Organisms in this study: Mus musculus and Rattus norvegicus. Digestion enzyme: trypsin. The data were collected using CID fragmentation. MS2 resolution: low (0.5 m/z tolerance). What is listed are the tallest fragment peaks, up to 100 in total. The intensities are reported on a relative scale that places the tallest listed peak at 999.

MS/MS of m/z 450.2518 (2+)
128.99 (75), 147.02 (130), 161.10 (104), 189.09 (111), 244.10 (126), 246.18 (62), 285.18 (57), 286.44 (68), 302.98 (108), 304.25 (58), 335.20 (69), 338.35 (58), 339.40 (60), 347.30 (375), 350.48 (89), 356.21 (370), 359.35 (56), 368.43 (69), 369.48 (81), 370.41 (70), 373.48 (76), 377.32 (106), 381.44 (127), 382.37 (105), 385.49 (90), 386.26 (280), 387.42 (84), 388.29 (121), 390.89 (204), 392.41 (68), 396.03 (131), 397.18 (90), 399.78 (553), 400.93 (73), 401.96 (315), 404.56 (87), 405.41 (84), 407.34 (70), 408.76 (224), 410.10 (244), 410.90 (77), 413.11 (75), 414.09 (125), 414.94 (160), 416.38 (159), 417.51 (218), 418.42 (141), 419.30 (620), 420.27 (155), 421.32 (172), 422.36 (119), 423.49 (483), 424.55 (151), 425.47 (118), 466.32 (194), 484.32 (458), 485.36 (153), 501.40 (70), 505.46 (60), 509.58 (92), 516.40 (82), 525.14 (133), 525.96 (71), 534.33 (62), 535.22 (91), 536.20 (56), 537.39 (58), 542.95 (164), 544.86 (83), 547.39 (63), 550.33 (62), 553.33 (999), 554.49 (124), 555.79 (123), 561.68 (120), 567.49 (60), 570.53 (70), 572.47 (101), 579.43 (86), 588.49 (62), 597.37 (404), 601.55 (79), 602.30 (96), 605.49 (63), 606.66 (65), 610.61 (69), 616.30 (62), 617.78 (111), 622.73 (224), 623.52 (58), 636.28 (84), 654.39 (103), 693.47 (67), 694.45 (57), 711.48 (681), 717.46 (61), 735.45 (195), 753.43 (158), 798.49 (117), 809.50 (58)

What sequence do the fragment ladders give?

Precursor m/z = 450.2518, charge = 2+, neutral mass = 898.489 Da.

y fragments, read from the C-terminus, starting with one water and one proton (19.018):
y1 147.02: +128.00 = K/Q
y2 246.18: +99.16 = V
y3 347.30: +101.12 = T
y4 484.32: +137.02 = H
y5 597.37: +113.05 = L/I
y6 711.48: +114.11 = N
y7 798.49: +87.01 = S
Going from the last y ion to the whole peptide (MH+): 101.01 = T

From a start of one proton (1.007), the b ions read from the N-terminal end:
b2 189.09: +188.08 = maybe G + M, or S + T; order not shown
b? 553.33: +364.24 = residues not identified by this step
b? 654.39: +101.06 = T
b? 753.43: +99.04 = V
Between the last b ion and the whole peptide (MH+ - H2O): 128.06 = K/Q

The peptide that matches is TSNLHTVK, with a calculated mass of 898.487 Da. These steps cannot tell L from I or K from Q.

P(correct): 99%
Peak labels:
147.02  y(1)
161.10  a(2)
189.09  b(2)
246.18  y(2)
285.18  b(3)-18
347.30  y(3)
356.21  y(6)^2
399.78  y(7)^2
466.32  y(4)-18
484.32  y(4)
485.36  y(4)+i
553.33  b(5)
554.49  b(5)+i
579.43  y(5)-18
597.37  y(5)
654.39  b(6)
693.47  y(6)-18
711.48  y(6)
735.45  b(7)-18
753.43  b(7)
798.49  y(7)